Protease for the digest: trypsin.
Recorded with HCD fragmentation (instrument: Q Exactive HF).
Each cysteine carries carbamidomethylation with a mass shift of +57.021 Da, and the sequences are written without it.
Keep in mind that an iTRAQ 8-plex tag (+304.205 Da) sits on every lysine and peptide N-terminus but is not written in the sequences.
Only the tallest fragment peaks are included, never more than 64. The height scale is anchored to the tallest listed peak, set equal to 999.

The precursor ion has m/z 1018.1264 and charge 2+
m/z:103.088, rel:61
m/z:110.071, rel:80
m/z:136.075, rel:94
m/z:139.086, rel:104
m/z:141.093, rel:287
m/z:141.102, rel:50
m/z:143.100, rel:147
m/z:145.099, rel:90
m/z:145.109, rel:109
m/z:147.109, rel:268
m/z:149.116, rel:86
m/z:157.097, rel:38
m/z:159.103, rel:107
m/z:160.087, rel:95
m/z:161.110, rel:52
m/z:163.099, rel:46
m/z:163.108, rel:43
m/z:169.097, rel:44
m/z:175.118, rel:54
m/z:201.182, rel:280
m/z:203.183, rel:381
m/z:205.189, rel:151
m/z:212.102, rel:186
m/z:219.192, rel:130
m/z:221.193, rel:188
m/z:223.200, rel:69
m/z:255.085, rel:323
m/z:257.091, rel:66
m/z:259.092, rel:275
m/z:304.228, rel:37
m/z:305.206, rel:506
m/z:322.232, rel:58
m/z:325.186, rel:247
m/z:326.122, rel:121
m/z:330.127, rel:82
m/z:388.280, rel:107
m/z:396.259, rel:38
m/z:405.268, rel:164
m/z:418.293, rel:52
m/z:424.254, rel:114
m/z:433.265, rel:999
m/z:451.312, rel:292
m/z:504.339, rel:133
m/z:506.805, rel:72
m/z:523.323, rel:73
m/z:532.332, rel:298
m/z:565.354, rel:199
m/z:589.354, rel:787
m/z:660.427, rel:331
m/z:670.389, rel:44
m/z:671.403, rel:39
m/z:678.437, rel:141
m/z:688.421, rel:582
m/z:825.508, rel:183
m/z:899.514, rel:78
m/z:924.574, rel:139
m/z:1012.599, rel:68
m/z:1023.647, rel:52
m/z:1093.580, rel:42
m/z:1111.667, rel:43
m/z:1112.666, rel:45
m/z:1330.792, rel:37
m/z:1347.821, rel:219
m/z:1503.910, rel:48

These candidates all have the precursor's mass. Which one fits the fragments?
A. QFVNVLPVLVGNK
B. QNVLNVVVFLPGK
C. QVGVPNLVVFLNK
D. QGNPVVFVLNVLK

Candidate C: QVGVPNLVVFLNK.

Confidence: 0.99
Fragment assignments: [(433.265, "b1"), (589.354, "b3"), (688.421, "b4"), (660.427, "y3-H2O"), (532.332, "b2"), (451.312, "y1"), (325.186, "internal-PNL"), (1347.821, "y9"), (565.354, "y2"), (212.102, "internal-PN"), (825.508, "y4"), (405.268, "a1"), (678.437, "y3"), (924.574, "y5"), (504.339, "a2"), (424.254, "internal-VPNL"), (899.514, "b6"), (1012.599, "b7"), (1023.647, "y6"), (1503.910, "y11"), (1112.666, "b8+i"), (670.389, "internal-PNLVVF"), (1111.667, "b8"), (671.403, "b4-NH3"), (157.097, "internal-VG"), (1330.792, "y9-NH3")]